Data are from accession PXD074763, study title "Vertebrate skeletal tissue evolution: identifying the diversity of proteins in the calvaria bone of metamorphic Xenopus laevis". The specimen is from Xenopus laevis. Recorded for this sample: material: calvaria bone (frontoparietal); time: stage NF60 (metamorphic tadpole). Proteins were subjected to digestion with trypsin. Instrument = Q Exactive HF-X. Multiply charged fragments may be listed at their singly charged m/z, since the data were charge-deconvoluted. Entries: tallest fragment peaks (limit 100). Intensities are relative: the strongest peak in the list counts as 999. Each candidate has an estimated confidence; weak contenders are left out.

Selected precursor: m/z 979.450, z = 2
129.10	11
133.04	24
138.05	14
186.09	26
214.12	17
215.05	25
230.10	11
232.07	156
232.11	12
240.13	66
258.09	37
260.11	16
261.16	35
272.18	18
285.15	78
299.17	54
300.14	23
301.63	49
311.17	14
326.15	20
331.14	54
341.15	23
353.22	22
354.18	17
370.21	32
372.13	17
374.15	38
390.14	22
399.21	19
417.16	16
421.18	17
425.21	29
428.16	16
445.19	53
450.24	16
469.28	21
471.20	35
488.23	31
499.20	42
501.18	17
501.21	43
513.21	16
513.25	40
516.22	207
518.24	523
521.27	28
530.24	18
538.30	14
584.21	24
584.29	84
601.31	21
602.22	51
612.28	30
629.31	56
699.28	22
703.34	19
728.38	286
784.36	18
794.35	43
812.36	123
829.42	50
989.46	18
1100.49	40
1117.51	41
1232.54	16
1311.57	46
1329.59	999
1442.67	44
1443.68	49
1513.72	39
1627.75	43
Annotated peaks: y1-H2O 129.10 | Imm-C(cam) 133.04 | int. NA 186.09 | int. VN 214.12 | int. PC[Carbamidomethyl]-CO 230.10 | b2 232.07 | int. C[Carbamidomethyl]V-CO 232.11 | int. PC[Carbamidomethyl] 258.09 | int. C[Carbamidomethyl]V 260.11 | y2 261.16 | int. VNA 285.15 | int. NAL 299.17 | b3 331.14 | int. PDQ 341.15 | int. PC[Carbamidomethyl]N 372.13 | int. C[Carbamidomethyl]VN 374.15 | int. QC[Carbamidomethyl]T 390.14 | y3 421.18 | b4-NH3 428.16 | b4 445.19 | a5 488.23 | b5-NH3 499.20 | int. PDQC[Carbamidomethyl] 501.18 | y4-NH3 501.21 | b5 516.22 | y4 518.24 | a6 601.31 | int. PDQC[Carbamidomethyl]T 602.22 | b6-NH3 612.28 | b6 629.31 | int. PDQC[Carbamidomethyl]TP 699.28 | y6 728.38 | y7 829.42 | y8 989.46 | y9-NH3 1100.49 | y9 1117.51 | y10 1232.54 | y11-H2O 1311.57 | y11 1329.59 | y12 1442.67 | y13 1513.72 | y14 1627.75
Proposed sequence: AC[Carbamidomethyl]VNALPDQC[Carbamidomethyl]TPLPC[Carbamidomethyl]NK 50%; or AC[Carbamidomethyl]VNAIPDQC[Carbamidomethyl]TPLPC[Carbamidomethyl]NK 50%
Leucine and isoleucine cannot be told apart here.